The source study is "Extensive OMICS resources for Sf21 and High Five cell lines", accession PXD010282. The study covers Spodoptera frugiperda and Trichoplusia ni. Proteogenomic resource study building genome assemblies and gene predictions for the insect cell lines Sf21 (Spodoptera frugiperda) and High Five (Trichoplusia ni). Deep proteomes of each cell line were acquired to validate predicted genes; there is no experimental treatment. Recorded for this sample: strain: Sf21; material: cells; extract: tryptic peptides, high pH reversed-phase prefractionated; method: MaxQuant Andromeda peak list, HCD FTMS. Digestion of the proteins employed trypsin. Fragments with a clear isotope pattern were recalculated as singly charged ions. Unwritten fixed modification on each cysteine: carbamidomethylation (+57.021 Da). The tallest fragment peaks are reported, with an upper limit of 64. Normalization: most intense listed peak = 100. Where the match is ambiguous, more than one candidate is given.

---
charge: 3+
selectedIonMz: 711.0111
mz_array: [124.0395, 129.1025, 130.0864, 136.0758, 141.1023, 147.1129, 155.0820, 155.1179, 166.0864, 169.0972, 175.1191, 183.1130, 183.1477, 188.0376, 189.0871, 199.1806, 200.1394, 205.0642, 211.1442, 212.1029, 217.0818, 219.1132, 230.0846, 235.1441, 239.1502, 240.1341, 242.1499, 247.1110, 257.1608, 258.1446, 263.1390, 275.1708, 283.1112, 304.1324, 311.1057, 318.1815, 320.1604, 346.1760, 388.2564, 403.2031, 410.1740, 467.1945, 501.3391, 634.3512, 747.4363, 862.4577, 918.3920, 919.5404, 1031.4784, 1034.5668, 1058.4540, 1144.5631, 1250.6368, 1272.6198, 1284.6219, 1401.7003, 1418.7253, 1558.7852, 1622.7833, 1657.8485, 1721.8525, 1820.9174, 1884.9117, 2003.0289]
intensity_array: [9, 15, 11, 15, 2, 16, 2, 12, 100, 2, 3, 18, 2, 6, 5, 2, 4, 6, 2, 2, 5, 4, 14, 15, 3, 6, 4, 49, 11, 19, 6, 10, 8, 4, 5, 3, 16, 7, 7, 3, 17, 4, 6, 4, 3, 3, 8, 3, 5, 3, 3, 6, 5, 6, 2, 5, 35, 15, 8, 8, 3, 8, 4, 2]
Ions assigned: y1 +K (147.11), y2 +Q (275.17), y3 +L (388.26), y4 +I (501.34), y7 +RFD (919.54), y8 +D (1034.57), y10 +SE (1250.64), y12 +PA (1418.73), y14 +GM[+15.9949] (1622.78), y15 +V (1721.85), y16 +Y (1884.91), b2 +VM[+15.9949] (247.11), b3 +Y (410.17), y1-H2O (129.10), y1-NH3 (130.09), y2-H2O (257.16), y2-NH3 (258.14), y12-NH3 (1401.70), y14-CH4SO (1558.79), y15-CH4SO (1657.85), y16-CH4SO (1820.92), b2-CH4SO (183.11), b3-CH4SO (346.18), a2 (219.11), int(VGM[+15.9949]) (304.13), int(YVG) (320.16), int(M[+15.9949]YVG) (467.19), immonium Y (136.08)
Leading candidate: VM[+15.9949]YVGM[+15.9949]PASEDRFDILQK
Est. probability: 0.99
Explained intensity: 54%
Bonds covered: 11 of 17
Protein's organism: Spodoptera frugiperda
Observed mass: 2130.011 Da